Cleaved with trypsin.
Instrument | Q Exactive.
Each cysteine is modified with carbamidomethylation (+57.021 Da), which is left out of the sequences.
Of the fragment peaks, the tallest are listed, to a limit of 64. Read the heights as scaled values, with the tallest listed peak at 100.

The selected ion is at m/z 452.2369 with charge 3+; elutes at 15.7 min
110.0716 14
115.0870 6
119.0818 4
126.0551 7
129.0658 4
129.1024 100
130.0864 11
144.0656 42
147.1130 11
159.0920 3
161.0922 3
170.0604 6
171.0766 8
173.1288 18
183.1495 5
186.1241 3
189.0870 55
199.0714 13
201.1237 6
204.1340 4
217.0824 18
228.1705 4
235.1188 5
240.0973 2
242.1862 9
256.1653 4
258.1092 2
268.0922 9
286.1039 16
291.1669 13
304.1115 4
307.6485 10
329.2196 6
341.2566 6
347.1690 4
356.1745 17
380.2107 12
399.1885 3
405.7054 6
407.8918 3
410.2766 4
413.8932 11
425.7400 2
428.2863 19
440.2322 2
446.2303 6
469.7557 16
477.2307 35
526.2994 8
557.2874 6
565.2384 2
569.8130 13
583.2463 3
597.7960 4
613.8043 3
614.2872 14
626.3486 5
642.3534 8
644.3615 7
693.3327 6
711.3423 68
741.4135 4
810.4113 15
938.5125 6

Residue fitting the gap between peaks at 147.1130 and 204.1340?
The distance between the peaks is 57.0210, which fits the residue mass of glycine (G), 57.0215.

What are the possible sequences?
DTSLKVPHGESGK
Assignment confidence: near certain, 99%

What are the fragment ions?
y(1)-H2O: 129.1024
y(7): 711.3423
a(2): 189.0870
y(5): 477.2307
internal-SLKV: 428.2863
internal-SL-CO: 173.1288
b(2): 217.0824
y(7)++: 356.1745
y(9)++: 469.7557
b(3)-H2O: 286.1039
y(8): 810.4113
immonium H: 110.0716
y(6): 614.2872
b(2)-H2O: 199.0714
y(11)++: 569.8130
y(3): 291.1669
y(11)+++: 380.2107
y(12)+++: 413.8932
y(1)-NH3: 130.0864
y(1): 147.1130
y(6)++: 307.6485
internal-LK: 242.1862
y(10)++: 526.2994
b(6): 644.3615
y(8)++: 405.7054
y(7)-H2O: 693.3327
internal-SL: 201.1237
precursor-H2O+++: 446.2303
internal-LKV: 341.2566
internal-SLK: 329.2196
y(9): 938.5125
internal-PH: 235.1188
b(6)-H2O: 626.3486
b(7): 741.4135
y(2): 204.1340
y(7)-H2O++: 347.1690
b(3): 304.1115
internal-KV: 228.1705
y(2)-H2O: 186.1241
b(4)-H2O: 399.1885
internal-PHGESG: 565.2384